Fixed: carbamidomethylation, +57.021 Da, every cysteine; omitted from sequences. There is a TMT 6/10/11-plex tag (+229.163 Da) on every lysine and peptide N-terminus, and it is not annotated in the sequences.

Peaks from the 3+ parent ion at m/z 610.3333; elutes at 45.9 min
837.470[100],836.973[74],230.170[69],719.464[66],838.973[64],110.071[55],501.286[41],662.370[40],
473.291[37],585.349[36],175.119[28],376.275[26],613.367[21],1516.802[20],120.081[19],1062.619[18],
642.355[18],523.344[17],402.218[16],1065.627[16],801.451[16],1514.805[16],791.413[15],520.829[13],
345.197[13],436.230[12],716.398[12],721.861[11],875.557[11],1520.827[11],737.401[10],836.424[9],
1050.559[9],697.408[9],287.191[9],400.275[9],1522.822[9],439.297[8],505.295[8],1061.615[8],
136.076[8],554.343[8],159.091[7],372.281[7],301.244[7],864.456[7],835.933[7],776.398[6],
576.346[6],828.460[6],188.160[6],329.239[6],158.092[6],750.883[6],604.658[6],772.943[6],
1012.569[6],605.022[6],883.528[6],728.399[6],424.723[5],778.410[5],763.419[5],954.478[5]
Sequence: VWCTFHRPELVR
Assignment confidence: 99%
PTMs: only the fixed ones
Monoisotopic mass: 1827.9769 Da
Error: +0.6 ppm
Protein: Estradiol 17 beta-dehydrogenase 5 (Akr1c6, P70694)
Residues: 85-96
Protein's organism: Mus musculus
Neutral mass: 1827.978 Da
Assigned peaks: 110.071 = immonium H; 120.081 = immonium F; 158.092 = y1-NH3; 159.091 = immonium W; 175.119 = y1; 230.170 = cleaved tag; 301.244 = a1; 329.239 = b1; 604.658 = precursor-NH3+++; 613.367 = y5; 721.861 = b9++; 750.883 = y11++; 776.398 = b4; 778.410 = b10++
Likely also present: DGVPVFK (2+), giving 376.275 = y1; 402.218 = b2; 501.286 = b3; 523.344 = y2; 697.408 = b5; 719.464 = y4; 875.557 = y6

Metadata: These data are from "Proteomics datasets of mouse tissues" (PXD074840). This one is from Mus musculus. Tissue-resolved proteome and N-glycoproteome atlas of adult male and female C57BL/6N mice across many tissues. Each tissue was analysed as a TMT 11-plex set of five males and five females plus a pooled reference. Recorded for this sample: strain: C57BL/6N; sex: male and female mixed in TMT set. Peptides were generated by digestion with trypsin. Tandem mass spectra were obtained on Orbitrap Exploris 240 by means of HCD fragmentation.